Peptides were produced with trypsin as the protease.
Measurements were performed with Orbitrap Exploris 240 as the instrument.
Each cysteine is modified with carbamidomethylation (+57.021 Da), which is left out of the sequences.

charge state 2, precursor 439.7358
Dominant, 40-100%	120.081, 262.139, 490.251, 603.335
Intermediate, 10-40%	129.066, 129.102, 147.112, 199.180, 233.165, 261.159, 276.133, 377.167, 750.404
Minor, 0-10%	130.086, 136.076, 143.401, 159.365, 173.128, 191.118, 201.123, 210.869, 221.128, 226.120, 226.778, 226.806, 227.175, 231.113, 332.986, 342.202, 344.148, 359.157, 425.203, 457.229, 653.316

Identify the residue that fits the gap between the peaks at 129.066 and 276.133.
The match is phenylalanine (F): gap 147.067, residue mass 147.068.

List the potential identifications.
- GAFLIDDK | high, 99%

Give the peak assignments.
147.11  y1
262.14  y2
377.17  y3
490.25  y4
603.34  y5
750.40  y6
129.07  b2
276.13  b3
129.10  y1-H2O
130.09  y1-NH3
359.16  y3-H2O
199.18  internal LI-CO
227.18  internal LI
233.17  internal FL-CO
261.16  internal FL
342.20  internal LID
344.15  internal IDD
457.23  internal LIDD
120.08  Imm-F

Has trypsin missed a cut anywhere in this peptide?
Count: 0.